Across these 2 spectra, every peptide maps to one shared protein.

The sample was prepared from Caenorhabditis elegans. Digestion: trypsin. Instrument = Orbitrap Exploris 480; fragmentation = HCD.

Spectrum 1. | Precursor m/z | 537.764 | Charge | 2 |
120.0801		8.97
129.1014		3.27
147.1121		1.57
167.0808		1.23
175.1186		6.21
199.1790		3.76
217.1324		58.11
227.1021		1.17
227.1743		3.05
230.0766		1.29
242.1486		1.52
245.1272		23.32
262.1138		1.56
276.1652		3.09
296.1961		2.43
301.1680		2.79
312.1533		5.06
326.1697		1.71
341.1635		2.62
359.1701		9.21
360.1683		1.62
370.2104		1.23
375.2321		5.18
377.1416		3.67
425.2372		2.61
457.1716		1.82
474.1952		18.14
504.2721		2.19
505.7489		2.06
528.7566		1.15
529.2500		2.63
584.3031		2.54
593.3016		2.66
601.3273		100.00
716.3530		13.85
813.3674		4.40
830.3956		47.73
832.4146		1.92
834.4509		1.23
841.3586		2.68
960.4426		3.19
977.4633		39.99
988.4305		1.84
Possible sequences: {"PFNDPEVTR": "99%"}
Peak labels: y5 601.3273, a2 217.1324, y7 830.3956, y8 977.4633, b2 245.1272, b4 474.1952, y6 716.3530, b3 359.1701, imm F 120.0801, y1 175.1186, y3 375.2321, y7-NH3 813.3674, int. FND 377.1416, y8-NH3 960.4426, y2 276.1652, y5++ 301.1680, p-NH3++ 529.2500, y5-NH3 584.3031, y4 504.2721, b4-NH3 457.1716, int. PEV 326.1697, int. ND 230.0766, int. PE 227.1021, p-H2O++ 528.7566

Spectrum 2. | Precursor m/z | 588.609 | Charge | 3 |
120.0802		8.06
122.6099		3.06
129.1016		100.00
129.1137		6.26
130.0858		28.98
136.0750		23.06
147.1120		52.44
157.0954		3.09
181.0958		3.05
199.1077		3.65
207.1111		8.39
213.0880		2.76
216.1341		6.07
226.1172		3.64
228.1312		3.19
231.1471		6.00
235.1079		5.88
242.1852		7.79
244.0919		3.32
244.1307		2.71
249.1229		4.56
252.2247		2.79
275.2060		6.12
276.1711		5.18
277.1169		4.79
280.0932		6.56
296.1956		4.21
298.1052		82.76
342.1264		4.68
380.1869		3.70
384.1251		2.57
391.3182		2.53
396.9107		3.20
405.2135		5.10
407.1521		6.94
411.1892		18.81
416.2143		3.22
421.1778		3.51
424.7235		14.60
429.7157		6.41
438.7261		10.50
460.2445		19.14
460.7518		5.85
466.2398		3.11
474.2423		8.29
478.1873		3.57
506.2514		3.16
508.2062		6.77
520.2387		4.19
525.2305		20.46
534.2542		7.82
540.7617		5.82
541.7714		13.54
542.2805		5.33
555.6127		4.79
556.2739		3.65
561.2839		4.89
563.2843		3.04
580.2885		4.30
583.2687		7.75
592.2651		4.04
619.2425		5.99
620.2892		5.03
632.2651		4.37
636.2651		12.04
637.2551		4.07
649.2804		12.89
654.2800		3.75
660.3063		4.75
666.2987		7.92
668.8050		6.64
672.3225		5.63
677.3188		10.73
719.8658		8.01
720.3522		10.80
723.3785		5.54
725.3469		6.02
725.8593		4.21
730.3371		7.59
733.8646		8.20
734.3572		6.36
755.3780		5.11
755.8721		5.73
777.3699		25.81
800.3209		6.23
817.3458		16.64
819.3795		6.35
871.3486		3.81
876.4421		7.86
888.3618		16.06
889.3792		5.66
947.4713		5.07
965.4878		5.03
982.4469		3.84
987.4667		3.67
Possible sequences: {"KFEEDKVAYENLC[Trioxidation]K": "90%"}
Peak labels: y1-H2O 129.1016, y2 298.1052, y1 147.1120, y1-NH3 130.0858, b6 777.3699, imm Y 136.0750, y4 525.2305, y3 411.1892, y6 817.3458, y7 888.3618, b5 649.2804, y5-H2O 636.2651, b11++ 677.3188, b7++ 438.7261, int. AY-CO 207.1111, b8++ 474.2423, b12++ 733.8646, imm F 120.0802, b7 876.4421, b4 534.2542, int. YEN 407.1521, y4-NH3 508.2062, b11-NH3++ 668.8050, y2-H2O 280.0932, b7-H2O++ 429.7157, y6-NH3 800.3209, int. DK-CO 216.1341, b12-NH3++ 725.3469, int. AY 235.1079, b2 276.1711, b3 405.2135, b8 947.4713, b10++ 620.2892, int. FE 277.1169, int. FE-CO 249.1229, int. YENL 520.2387, y5-NH3 637.2551, y7-NH3 871.3486, y5 654.2800, b6-H2O++ 380.1869, int. EN 244.0919, int. NL 228.1312, int. DK 244.1307

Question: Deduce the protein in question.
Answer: Heat shock protein 90 (hsp-90, Q18688).

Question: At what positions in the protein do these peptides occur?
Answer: PFNDPEVTR (162-170), KFEEDKVAYENLCK (530-543).

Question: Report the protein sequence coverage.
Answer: The coverage comes to 23 of 702 residues, or 3%.